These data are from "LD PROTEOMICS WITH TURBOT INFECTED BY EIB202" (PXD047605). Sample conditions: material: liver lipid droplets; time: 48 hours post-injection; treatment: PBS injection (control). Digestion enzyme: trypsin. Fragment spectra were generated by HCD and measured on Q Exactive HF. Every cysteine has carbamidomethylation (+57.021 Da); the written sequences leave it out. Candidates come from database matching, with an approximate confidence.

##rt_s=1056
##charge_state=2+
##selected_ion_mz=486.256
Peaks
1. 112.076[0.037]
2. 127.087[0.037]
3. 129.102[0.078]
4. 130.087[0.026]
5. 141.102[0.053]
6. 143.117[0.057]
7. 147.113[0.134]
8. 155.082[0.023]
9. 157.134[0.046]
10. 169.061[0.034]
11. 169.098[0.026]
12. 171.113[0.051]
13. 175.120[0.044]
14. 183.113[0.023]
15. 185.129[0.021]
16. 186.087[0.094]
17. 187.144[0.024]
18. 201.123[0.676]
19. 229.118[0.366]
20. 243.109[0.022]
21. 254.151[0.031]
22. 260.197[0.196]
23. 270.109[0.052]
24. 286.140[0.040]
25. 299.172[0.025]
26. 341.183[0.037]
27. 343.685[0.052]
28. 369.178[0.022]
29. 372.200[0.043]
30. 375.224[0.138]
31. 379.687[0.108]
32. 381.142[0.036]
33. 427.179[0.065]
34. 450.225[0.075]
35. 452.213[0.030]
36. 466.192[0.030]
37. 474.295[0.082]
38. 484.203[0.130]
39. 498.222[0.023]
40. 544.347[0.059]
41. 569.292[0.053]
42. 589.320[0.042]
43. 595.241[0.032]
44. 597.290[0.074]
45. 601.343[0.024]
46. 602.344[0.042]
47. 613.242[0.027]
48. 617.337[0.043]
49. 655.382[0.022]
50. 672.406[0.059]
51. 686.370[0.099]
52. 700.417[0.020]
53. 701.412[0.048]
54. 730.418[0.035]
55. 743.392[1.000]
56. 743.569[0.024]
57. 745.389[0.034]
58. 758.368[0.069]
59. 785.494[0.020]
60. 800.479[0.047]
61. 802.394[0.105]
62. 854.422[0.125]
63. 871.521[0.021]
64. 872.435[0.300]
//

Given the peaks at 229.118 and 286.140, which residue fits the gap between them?
Taking the difference yields 57.022, in agreement with glycine (G), residue mass 57.021.

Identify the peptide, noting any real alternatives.
VEGPDVDIK - 99%

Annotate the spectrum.
internal-GP-28 at 127.087, y1-18 at 129.102, y1-17 at 130.087, y1 at 147.113, internal-GP at 155.082, a2 at 201.123, b2 at 229.118, y2 at 260.197, internal-GPD at 270.109, b3 at 286.140, internal-GPDV at 369.178, y7^2+ at 372.200, y3 at 375.224, internal-PDVD at 427.179, y4 at 474.295, b5 at 498.222, a6 at 569.292, y5 at 589.320, b6 at 597.290, y6 at 686.370, y7 at 743.392, y8-18 at 854.422, y8 at 872.435

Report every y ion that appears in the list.
y1, y2, y3, y4, y5, y6, y7 and y8.

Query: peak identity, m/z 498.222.
m/z 498.222 is assigned as b5, that is, the first 5 residues (VEGPD), charge 1+.